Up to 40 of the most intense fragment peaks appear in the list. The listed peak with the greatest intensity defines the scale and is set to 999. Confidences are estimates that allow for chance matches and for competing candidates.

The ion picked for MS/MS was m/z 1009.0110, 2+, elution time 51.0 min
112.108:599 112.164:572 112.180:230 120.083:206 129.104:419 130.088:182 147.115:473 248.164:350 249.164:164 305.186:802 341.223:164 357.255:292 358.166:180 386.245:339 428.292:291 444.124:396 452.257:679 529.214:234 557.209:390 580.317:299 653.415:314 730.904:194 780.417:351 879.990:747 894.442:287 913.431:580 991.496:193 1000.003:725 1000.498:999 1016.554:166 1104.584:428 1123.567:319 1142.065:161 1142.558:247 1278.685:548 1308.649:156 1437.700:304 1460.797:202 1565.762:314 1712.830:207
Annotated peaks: 120.083 [F immonium], 129.104 [y(1)-H2O], 130.088 [y(1)-NH3], 147.115 [y(1)], 248.164 [y(2)], 305.186 [y(3)], 444.124 [b(4)], 452.257 [y(4)], 529.214 [a(5)], 557.209 [b(5)], 580.317 [y(5)], 730.904 [y(13)^2], 879.990 [y(16)^2], 894.442 [y(8)], 913.431 [b(8)], 1000.003 [precursor-H2O^2], 1000.498 [precursor-NH3^2], 1104.584 [y(10)], 1123.567 [b(10)], 1308.649 [b(12)], 1437.700 [b(13)], 1460.797 [y(13)], 1565.762 [b(14)], 1712.830 [b(15)]
Match: C[+39.9949]DANISLRPIGQEQFGTK - likely, 75%

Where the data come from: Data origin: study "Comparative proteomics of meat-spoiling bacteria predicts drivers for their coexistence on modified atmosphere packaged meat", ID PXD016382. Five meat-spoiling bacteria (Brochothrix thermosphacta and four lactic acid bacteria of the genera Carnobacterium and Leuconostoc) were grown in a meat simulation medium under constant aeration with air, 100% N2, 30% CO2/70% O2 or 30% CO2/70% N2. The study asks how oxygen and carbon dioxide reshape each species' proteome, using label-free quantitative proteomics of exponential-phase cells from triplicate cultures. Sample details: material: bacterial cells; medium: meat simulation medium; time: exponential growth phase. Cleaved with trypsin. Spectra were recorded on Q Exactive HF-X using HCD fragmentation.